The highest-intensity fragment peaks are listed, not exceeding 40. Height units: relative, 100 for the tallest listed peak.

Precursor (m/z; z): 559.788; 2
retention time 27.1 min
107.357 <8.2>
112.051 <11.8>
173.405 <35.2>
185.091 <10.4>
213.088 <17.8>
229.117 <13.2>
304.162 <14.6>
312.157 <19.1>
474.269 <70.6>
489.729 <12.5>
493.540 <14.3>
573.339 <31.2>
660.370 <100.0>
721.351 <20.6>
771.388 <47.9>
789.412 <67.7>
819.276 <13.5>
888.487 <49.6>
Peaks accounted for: 660.370 (y6); 474.269 (y4); 789.412 (y7); 888.487 (y8); 573.339 (y5); 312.157 (b3-H2O); 213.088 (b2-H2O); 304.162 (y2); 229.117 (internal VE)
Top hit: ETVESVGLER
Assignment confidence: 99%
Next best: nothing close
PTMs: none
Molecular formula: C46H79N13O19
Calculated monoisotopic mass: 1117.5615 Da
Cleavages seen: 6 of 9
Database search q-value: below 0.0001
Neutral mass: 1117.561 Da
Residues whose order the peaks leave open: E1-T2, G7-L8, E9-R10

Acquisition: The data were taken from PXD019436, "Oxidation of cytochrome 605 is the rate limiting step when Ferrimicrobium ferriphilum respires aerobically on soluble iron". Taxonomy: Ferrimicrobium acidiphilum DSM 19497. Experimental condition: strain: DSM 19497; material: cells. Digest: trypsin. Mass spectrometer: Orbitrap Fusion. Fragmentation method: HCD.